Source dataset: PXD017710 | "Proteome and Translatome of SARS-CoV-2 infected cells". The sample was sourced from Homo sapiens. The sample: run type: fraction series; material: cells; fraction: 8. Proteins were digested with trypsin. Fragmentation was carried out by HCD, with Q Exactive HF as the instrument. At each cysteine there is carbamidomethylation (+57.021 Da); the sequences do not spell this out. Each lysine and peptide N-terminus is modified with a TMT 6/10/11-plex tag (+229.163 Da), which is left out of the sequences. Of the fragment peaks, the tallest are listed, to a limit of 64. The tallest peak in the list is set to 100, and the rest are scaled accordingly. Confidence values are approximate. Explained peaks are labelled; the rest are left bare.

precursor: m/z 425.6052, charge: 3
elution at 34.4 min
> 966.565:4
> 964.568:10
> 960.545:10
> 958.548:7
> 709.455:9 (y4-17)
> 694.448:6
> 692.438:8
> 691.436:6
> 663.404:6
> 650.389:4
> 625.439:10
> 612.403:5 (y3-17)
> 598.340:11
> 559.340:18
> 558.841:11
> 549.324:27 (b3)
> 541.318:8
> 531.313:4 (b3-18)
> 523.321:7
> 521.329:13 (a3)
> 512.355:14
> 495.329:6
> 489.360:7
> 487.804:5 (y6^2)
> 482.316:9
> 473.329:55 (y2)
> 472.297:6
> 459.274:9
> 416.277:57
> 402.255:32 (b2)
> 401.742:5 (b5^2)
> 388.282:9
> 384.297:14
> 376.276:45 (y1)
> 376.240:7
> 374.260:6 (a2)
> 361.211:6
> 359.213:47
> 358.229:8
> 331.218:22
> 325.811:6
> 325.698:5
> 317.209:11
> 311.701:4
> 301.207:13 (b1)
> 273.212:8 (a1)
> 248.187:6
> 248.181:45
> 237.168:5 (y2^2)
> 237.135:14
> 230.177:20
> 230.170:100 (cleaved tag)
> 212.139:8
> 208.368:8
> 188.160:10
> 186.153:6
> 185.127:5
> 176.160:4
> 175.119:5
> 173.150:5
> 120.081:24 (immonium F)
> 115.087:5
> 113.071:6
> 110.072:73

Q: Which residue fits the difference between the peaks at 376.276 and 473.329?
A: With a residue mass of 97.053, proline (P) matches the gap of 97.053.

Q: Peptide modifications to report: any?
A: No, nothing to report.

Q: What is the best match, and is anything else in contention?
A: ATFPRPK
Chance of being right: 0.95